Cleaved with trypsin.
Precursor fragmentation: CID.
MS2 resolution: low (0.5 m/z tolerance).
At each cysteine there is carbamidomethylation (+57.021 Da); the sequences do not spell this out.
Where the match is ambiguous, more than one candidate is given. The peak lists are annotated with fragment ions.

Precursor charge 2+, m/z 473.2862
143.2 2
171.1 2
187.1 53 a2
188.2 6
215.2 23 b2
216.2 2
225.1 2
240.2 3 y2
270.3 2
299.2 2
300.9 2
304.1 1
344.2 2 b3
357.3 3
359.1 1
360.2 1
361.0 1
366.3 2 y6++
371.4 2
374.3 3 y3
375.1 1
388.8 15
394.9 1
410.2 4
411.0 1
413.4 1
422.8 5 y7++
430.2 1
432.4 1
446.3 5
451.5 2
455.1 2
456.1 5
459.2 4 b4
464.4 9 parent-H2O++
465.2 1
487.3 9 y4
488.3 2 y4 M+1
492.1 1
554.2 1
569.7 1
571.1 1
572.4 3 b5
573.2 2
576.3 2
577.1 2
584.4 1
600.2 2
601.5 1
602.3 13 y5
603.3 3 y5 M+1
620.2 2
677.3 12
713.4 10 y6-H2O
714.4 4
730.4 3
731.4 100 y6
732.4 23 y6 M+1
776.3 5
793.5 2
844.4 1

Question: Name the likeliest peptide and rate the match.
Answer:
1. TIEDLK[Label:13C(6)]SK[Label:13C(6)] (0.99)

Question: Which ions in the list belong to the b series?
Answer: b2, b3, b4 and b5.